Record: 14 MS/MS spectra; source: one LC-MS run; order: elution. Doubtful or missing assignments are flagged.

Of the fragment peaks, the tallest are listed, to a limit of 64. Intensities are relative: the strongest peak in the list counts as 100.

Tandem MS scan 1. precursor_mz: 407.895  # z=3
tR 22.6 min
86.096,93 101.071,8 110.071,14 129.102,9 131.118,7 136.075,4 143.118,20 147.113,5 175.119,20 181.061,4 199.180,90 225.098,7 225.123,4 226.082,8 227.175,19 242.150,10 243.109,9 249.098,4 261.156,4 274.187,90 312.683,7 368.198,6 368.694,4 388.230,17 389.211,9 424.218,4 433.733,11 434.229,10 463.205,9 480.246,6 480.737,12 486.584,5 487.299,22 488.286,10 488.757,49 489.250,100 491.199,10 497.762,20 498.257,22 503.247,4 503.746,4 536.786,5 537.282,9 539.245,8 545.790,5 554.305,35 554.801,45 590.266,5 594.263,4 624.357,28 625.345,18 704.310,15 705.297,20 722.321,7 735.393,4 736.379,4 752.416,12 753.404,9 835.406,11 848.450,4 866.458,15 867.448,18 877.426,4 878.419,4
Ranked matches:
1) LLQ[+0.9840]NQHVNVR (favoured, 75%)
2) LLQN[+0.9840]QHVNVR (outside chance, 20%)
Assignments (best match): [(86.10, "L/I immonium"), (199.18, "a2"), (274.19, "y2"), (554.80, "y9++"), (624.36, "y5"), (498.26, "y8++"), (487.30, "y4"), (175.12, "y1"), (227.18, "b2"), (388.23, "y3"), (866.46, "y7"), (110.07, "H immonium"), (752.42, "y6"), (433.73, "y7++"), (243.11, "internal NQ"), (101.07, "Q immonium"), (312.68, "y5++")]

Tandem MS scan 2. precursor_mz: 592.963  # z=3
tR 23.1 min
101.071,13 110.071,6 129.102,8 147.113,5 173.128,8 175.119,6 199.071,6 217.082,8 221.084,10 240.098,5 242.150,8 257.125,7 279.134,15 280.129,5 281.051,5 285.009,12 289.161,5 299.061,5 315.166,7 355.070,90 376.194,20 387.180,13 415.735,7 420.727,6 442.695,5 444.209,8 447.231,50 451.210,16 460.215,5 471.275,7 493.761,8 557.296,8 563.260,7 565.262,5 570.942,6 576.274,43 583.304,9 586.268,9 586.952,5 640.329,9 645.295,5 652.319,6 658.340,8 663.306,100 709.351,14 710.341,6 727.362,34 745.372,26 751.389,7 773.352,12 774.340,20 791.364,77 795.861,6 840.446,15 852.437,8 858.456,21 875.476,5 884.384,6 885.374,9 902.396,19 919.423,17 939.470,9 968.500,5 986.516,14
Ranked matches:
1) EK[+57.0215]ELTSLQQSEASNR (uncertain, 45%)
2) E[+57.0215]KELTSLQQSEASNR (outside chance, 15%)
3) [+57.0215]-EKELTSLQQSEASNR (outside chance, 10%)
Assignments (best match): [(663.31, "y6"), (791.36, "y7"), (447.23, "y4"), (576.27, "y5"), (727.36, "b6-H2O"), (745.37, "b6"), (858.46, "b7"), (376.19, "y3"), (774.34, "y7-NH3"), (902.40, "y8-NH3"), (919.42, "y8"), (451.21, "y8-H2O++"), (840.45, "b7-H2O"), (986.52, "b8"), (387.18, "y7-H2O++"), (101.07, "Q immonium"), (773.35, "y7-H2O"), (640.33, "b5-H2O"), (658.34, "b5"), (217.08, "internal SE"), (493.76, "b8++"), (444.21, "b3"), (557.30, "b4"), (242.15, "internal LQ"), (315.17, "b2"), (257.13, "internal QQ"), (199.07, "internal SE-H2O"), (175.12, "y1"), (420.73, "b7-H2O++"), (645.30, "y6-H2O"), (968.50, "b8-H2O"), (289.16, "y2"), (280.13, "y5-NH3++"), (460.22, "y8++")]

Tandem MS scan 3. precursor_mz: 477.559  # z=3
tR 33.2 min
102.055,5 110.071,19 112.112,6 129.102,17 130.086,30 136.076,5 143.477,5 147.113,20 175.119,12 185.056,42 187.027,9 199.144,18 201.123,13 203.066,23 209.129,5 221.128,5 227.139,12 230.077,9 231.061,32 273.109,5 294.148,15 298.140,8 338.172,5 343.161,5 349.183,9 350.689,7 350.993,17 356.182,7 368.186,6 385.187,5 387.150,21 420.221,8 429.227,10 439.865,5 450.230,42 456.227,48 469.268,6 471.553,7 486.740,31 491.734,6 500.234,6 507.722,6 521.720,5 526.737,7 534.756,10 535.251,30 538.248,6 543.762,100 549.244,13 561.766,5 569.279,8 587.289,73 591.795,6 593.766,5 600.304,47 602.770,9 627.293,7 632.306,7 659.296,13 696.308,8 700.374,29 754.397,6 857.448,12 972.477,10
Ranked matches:
1) [+26.0157]-LSELEHM[+15.9949]C[+57.0215]LEK (uncertain, 40%)
Assignments: [(456.23, "precursor-CH4SO+++"), (130.09, "y1-NH3"), (147.11, "y1"), (110.07, "H immonium"), (199.14, "a2"), (129.10, "y1-H2O"), (227.14, "b2"), (602.77, "y9++"), (696.31, "y5"), (471.55, "precursor-H2O+++"), (356.18, "b3"), (632.31, "y5-CH4SO"), (538.25, "y8++"), (112.11, "a1"), (368.19, "b6++"), (469.27, "b4"), (593.77, "y9-H2O++"), (338.17, "b3-H2O"), (521.72, "b8++"), (102.06, "E immonium"), (209.13, "b2-H2O")]

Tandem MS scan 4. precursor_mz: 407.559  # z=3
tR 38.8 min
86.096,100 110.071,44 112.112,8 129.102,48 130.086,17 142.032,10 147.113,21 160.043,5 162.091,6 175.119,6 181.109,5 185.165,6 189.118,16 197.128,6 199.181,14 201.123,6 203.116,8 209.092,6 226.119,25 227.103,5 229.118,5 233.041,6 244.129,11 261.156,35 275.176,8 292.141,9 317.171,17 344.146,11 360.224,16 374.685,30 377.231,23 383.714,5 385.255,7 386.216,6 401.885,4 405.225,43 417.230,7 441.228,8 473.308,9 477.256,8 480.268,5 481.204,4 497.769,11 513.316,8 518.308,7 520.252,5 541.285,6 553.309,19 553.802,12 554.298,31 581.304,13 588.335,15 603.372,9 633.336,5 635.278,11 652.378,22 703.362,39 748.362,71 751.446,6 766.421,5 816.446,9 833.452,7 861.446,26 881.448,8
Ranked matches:
1) [+26.0157]-IGAHIDDIVNK (probable, 85%)
Assignments: [(86.10, "L/I immonium"), (748.36, "b7"), (129.10, "y1-H2O"), (110.07, "H immonium"), (405.23, "b4"), (703.36, "y6"), (261.16, "y2"), (374.69, "b7++"), (861.45, "b8"), (377.23, "a4"), (147.11, "y1"), (317.17, "b6++"), (130.09, "y1-NH3"), (360.22, "y3"), (588.34, "y5"), (244.13, "y2-NH3"), (344.15, "internal IDD"), (816.45, "y7"), (473.31, "y4"), (477.26, "y8++"), (203.12, "b4++"), (112.11, "a1"), (518.31, "b5"), (833.45, "a8"), (197.13, "b2"), (201.12, "internal ID-CO"), (541.29, "y10++"), (633.34, "b6"), (229.12, "internal ID"), (481.20, "internal HIDD"), (401.89, "precursor-NH3+++")]

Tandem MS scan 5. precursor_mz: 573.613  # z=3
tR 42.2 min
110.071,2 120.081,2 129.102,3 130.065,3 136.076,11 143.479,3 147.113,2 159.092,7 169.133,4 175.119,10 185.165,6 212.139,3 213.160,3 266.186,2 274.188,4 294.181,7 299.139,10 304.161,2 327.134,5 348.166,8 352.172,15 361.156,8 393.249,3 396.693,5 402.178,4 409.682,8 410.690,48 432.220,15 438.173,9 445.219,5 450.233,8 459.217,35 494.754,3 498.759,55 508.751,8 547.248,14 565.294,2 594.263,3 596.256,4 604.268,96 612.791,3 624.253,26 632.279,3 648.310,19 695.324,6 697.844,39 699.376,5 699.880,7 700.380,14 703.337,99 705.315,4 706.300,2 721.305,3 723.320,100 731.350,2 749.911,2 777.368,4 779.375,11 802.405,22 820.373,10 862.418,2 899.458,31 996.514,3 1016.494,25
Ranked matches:
1) DNAHWVPPVVGDQER (secure, 99%)
Assignments: [(723.32, "b6"), (703.34, "y6"), (604.27, "y5"), (498.76, "y9++"), (410.69, "b7++"), (459.22, "b8++"), (899.46, "y8"), (624.25, "b5"), (1016.49, "b9"), (802.41, "y7"), (432.22, "y3"), (352.17, "y6++"), (547.25, "y4"), (820.37, "b7"), (175.12, "y1"), (438.17, "b4"), (508.75, "b9++"), (450.23, "y8++"), (159.09, "W immonium"), (294.18, "internal VPP"), (695.32, "a6"), (402.18, "b7-NH3++"), (596.26, "a5"), (705.32, "b6-H2O"), (996.51, "y9"), (393.25, "internal VPPV"), (706.30, "b6-NH3"), (110.07, "H immonium"), (565.29, "internal PPVVGD"), (304.16, "y2")]

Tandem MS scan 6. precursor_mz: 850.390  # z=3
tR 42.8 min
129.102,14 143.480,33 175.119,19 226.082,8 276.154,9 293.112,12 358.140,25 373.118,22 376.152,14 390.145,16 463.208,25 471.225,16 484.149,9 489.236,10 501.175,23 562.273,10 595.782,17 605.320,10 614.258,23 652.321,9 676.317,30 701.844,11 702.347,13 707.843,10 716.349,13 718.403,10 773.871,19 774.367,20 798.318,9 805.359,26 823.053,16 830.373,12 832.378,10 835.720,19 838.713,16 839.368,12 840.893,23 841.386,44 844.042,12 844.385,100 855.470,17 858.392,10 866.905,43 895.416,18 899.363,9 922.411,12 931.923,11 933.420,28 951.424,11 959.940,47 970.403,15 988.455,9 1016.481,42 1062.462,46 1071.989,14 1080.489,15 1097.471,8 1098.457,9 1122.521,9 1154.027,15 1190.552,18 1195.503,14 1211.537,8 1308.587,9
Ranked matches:
1) QNM[+15.9949]QLE[+57.0215]WDQLKEQENVC[+57.0215]QR (favoured, 70%)
2) QNM[+15.9949]QLEWD[+57.0215]QLKEQENVC[+57.0215]QR (outside chance, 5%)
Assignments (best match): [(844.39, "precursor-H2O+++"), (959.94, "y14++"), (1062.46, "y8"), (866.91, "y13++"), (1016.48, "y15++"), (676.32, "y5"), (933.42, "y7"), (805.36, "y6"), (463.21, "y3"), (614.26, "b5-NH3"), (501.18, "b4-NH3"), (373.12, "b3-NH3"), (774.37, "y12++ M+1"), (175.12, "y1"), (773.87, "y12++"), (1190.55, "y9"), (595.78, "y9++"), (390.15, "b3"), (1154.03, "y17++"), (1071.99, "y16-NH3++"), (716.35, "y11++"), (951.42, "y14-NH3++"), (707.84, "y11-NH3++"), (562.27, "y4"), (858.39, "y13-NH3++"), (652.32, "y10++"), (226.08, "b2-NH3")]

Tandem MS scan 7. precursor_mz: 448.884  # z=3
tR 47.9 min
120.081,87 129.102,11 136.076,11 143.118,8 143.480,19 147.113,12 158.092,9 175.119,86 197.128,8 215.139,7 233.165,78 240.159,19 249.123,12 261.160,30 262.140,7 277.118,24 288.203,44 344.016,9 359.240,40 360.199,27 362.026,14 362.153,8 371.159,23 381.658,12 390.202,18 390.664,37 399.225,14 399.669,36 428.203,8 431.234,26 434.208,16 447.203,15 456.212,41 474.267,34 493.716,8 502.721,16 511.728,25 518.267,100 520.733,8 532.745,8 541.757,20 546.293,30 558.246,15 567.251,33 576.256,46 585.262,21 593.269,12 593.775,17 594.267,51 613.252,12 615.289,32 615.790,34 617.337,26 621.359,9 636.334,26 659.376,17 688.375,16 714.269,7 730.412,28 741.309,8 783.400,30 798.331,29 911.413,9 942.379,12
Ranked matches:
1) LFEITGADDAIR with an aluminium ion in place of three protons (+23.958 Da); the site is not settled (probable, 90%)
Assignments: [(120.08, "F immonium"), (175.12, "y1"), (233.17, "a2"), (288.20, "y2"), (359.24, "y3"), (474.27, "y4"), (261.16, "b2"), (371.16, "y7++"), (390.20, "b3"), (613.25, "y5"), (158.09, "y1-NH3"), (362.15, "y7-H2O++"), (741.31, "y7")]

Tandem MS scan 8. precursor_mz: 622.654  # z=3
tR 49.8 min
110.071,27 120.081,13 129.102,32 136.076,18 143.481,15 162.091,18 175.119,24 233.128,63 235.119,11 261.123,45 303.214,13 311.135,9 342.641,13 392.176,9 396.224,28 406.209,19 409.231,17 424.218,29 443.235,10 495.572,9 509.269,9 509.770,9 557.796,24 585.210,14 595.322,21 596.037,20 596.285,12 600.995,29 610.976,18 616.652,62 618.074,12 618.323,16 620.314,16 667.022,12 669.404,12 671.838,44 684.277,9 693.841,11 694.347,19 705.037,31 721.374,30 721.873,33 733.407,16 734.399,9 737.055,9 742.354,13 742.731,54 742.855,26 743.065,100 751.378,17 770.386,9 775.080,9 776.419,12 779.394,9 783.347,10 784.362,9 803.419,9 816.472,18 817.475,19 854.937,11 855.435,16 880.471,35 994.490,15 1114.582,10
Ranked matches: none found

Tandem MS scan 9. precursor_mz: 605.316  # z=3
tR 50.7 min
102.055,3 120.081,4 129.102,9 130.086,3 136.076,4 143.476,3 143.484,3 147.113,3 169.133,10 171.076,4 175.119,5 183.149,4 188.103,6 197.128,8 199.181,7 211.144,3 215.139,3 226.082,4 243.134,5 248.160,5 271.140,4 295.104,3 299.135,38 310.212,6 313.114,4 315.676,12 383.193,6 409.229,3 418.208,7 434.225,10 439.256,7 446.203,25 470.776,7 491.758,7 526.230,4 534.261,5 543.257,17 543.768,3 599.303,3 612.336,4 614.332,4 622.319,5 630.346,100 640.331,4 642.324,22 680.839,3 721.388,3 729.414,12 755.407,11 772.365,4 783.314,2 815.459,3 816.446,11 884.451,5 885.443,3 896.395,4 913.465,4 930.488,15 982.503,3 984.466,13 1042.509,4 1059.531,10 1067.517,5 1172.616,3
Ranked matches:
1) [+26.0157]-SGQFPVIENSVPVGETK (probable, 90%)
Assignments: [(630.35, "y6"), (299.14, "b3"), (446.20, "b4"), (642.32, "b6"), (543.26, "b5"), (930.49, "y9"), (315.68, "y6++"), (729.41, "y7"), (755.41, "b7"), (816.45, "y8"), (1059.53, "y10"), (434.23, "y4"), (169.13, "internal PV-CO"), (129.10, "y1-H2O"), (197.13, "internal PV"), (439.26, "internal PVIE"), (418.21, "a4"), (383.19, "internal PVGE"), (310.21, "internal PVI"), (1067.52, "b10-H2O"), (243.13, "internal IE"), (248.16, "y2"), (884.45, "b8"), (1042.51, "y10-NH3"), (271.14, "a3"), (640.33, "internal PVIENS"), (612.34, "y6-H2O"), (171.08, "b2"), (913.47, "y9-NH3"), (526.23, "b5-NH3"), (120.08, "F immonium"), (614.33, "a6"), (130.09, "y1-NH3"), (215.14, "internal IE-CO"), (1172.62, "y11"), (102.06, "E immonium"), (147.11, "y1")]

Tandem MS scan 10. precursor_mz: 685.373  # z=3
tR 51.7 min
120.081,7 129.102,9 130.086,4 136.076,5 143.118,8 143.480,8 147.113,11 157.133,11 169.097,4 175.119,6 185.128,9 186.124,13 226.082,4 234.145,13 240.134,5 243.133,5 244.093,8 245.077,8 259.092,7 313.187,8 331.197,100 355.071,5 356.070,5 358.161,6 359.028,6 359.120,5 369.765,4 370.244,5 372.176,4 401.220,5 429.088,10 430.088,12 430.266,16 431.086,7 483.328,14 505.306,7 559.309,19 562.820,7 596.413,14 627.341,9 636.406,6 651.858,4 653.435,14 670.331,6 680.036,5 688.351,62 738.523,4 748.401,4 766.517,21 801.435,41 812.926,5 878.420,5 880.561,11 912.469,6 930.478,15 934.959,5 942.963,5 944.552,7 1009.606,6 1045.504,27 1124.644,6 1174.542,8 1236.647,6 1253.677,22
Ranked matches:
1) IAK[+57.0215]ILGLNEDEIEEVPSK (favoured, 65%)
2) [+57.0215]-IAKILGLNEDEIEEVPSK (outside chance, 10%)
Assignments (best match): [(331.20, "y3"), (688.35, "y6"), (801.44, "y7"), (1045.50, "y9"), (1253.68, "b11"), (766.52, "b7"), (559.31, "y5"), (430.27, "y4"), (930.48, "y8"), (596.41, "b5"), (653.44, "b6"), (483.33, "b4"), (234.15, "y2"), (880.56, "b8"), (147.11, "y1"), (157.13, "a2"), (627.34, "b11++"), (185.13, "b2"), (129.10, "y1-H2O"), (313.19, "y3-H2O"), (1174.54, "y10"), (245.08, "internal ED"), (244.09, "internal NE"), (562.82, "b10++"), (505.31, "b9++"), (259.09, "internal EE"), (1009.61, "b9"), (912.47, "y8-H2O"), (1236.65, "b11-NH3"), (636.41, "b6-NH3"), (358.16, "internal DEI"), (812.93, "b14++"), (243.13, "internal EI"), (359.12, "internal NED"), (370.24, "b3"), (401.22, "y7++"), (748.40, "b13++"), (130.09, "y1-NH3"), (372.18, "internal EIE"), (226.08, "internal NE-H2O"), (738.52, "a7")]

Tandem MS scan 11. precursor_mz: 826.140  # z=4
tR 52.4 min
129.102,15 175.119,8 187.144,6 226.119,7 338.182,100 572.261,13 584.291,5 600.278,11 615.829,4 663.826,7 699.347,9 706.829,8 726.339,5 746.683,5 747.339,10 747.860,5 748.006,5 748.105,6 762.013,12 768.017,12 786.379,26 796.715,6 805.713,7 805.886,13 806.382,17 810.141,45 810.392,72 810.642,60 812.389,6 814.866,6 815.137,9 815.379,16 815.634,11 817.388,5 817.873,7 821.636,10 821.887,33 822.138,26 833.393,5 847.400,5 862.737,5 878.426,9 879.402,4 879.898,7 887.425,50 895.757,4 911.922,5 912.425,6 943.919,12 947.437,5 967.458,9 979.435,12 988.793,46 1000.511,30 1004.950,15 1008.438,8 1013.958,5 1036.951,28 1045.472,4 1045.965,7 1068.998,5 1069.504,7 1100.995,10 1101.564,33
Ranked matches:
1) AAD[+57.0215]DRNETGRPATPTM[+15.9949]EADKTLTSVFDYR (outside chance, 20%)
2) AADD[+57.0215]RNETGRPATPTM[+15.9949]EADKTLTSVFDYR (outside chance, 20%)
3) AADDRNE[+57.0215]TGRPATPTM[+15.9949]EADKTLTSVFDYR (outside chance, 20%)
4) [+57.0215]-AADDRNETGRPATPTM[+15.9949]EADKTLTSVFDYR (outside chance, 5%)
Assignments (best match): [(338.18, "y2"), (810.39, "precursor-CH4SO++++ M+1"), (810.64, "precursor-CH4SO++++ M+2"), (887.43, "y7"), (988.79, "b27+++"), (810.14, "precursor-CH4SO++++"), (821.89, "precursor-NH3++++"), (1101.56, "y9"), (1000.51, "y8"), (1036.95, "b19++"), (822.14, "precursor-NH3++++ M+1"), (786.38, "y6"), (806.38, "b15++ M+1"), (572.26, "b10++"), (805.89, "b15++"), (768.02, "b21+++"), (943.92, "b17++"), (979.44, "b18++"), (600.28, "y4"), (1101.00, "b20++"), (821.64, "precursor-H2O++++"), (699.35, "y5"), (706.83, "b13++"), (175.12, "y1"), (879.90, "b16++ M+1"), (805.71, "b22+++"), (879.40, "b16++")]

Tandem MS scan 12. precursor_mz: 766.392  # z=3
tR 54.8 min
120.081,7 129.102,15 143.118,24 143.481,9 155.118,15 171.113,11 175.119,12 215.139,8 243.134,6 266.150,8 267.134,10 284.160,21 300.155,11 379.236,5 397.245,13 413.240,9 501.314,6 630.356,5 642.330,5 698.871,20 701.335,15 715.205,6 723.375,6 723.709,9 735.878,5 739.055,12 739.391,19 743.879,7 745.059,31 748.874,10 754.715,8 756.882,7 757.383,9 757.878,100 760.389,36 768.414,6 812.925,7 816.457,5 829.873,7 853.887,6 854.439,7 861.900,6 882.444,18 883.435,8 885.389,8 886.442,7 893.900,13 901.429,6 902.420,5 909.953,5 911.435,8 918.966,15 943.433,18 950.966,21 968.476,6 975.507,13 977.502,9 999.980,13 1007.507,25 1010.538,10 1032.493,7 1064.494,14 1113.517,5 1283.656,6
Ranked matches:
1) [+26.0157]-EKIEM[+15.9949]LDLC[+57.0215]LKDHEVNIR (probable, 85%)
Assignments: [(760.39, "precursor-H2O+++"), (745.06, "precursor-CH4SO+++"), (1007.51, "y16++"), (284.16, "b2"), (950.97, "y15++"), (698.87, "y11++"), (882.44, "y7"), (918.97, "y15-CH4SO++"), (975.51, "y16-CH4SO++"), (397.25, "b3"), (175.12, "y1"), (267.13, "b2-NH3"), (1010.54, "y8"), (757.38, "b12-H2O++ M+1"), (266.15, "b2-H2O"), (886.44, "y14++"), (812.93, "y13++"), (756.88, "b12-H2O++"), (901.43, "b7"), (501.31, "y4"), (1283.66, "y10"), (379.24, "b3-H2O"), (642.33, "y10++"), (630.36, "y5")]

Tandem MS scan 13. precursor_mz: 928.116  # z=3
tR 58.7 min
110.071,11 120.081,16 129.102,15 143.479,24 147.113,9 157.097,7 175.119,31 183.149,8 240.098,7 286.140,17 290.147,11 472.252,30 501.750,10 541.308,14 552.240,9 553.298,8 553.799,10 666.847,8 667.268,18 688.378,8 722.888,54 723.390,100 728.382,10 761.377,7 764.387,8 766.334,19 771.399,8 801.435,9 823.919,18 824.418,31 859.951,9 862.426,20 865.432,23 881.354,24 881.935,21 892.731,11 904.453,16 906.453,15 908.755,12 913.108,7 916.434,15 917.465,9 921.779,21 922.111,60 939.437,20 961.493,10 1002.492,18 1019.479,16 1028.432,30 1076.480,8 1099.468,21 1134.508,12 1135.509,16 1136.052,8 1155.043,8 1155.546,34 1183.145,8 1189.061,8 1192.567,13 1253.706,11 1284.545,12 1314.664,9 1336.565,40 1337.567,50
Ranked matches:
1) VGELN[+0.9840]C[+57.0215]FEYKSPLEIHTIEDM[+15.9949]IK (uncertain, 60%)
Assignments: [(922.11, "precursor-H2O+++"), (865.43, "y7"), (1002.49, "y8"), (286.14, "b3"), (120.08, "F immonium"), (129.10, "a2"), (1192.57, "y19++"), (110.07, "H immonium"), (501.75, "y8++"), (147.11, "y1"), (801.44, "y7-CH4SO"), (771.40, "y13++"), (764.39, "y6"), (157.10, "b2")]

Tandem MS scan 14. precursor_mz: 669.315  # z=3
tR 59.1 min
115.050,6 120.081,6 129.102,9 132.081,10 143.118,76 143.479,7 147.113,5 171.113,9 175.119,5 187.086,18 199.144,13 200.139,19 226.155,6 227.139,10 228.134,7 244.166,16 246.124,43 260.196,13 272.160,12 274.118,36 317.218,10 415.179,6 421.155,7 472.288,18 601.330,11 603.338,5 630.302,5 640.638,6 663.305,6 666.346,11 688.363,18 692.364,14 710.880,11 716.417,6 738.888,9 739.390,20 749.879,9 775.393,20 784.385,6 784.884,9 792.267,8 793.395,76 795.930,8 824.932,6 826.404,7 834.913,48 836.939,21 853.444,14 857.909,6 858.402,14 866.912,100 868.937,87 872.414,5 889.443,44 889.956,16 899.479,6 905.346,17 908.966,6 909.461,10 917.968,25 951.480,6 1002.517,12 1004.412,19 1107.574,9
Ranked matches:
1) SWM[+15.9949]SDFIVLNSSESLPR, carrying a sodium ion in place of a proton (+21.982 Da) at an undetermined site (probable, 90%)
Assignments: [(866.91, "y15++"), (793.40, "y14++"), (834.91, "y15-CH4SO++"), (889.44, "y8"), (246.12, "a2"), (274.12, "b2"), (775.39, "y7"), (1004.41, "b8"), (688.36, "y6"), (472.29, "y4"), (905.35, "b7"), (858.40, "y15-NH3++"), (1002.52, "y9"), (601.33, "y5"), (784.88, "y14-NH3++"), (749.88, "y13++"), (792.27, "b6"), (228.13, "y4-NH3++"), (421.16, "b3"), (120.08, "F immonium"), (663.31, "precursor-H2O+++"), (857.91, "y15-H2O++"), (784.39, "y14-H2O++"), (175.12, "y1"), (872.41, "y8-NH3")]

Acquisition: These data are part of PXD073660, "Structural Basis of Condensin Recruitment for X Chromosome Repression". The sample was sourced from Caenorhabditis elegans. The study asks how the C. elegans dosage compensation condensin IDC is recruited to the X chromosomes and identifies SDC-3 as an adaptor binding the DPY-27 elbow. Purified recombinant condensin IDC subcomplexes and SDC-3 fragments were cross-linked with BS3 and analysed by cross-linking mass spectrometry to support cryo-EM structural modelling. Sample details: treatment: BS3 cross-linking; dose: 0.5 mM BS3; extract: in-gel trypsin digest of cross-linked bands. Proteins were subjected to digestion with trypsin. Acquired on Orbitrap Ascend.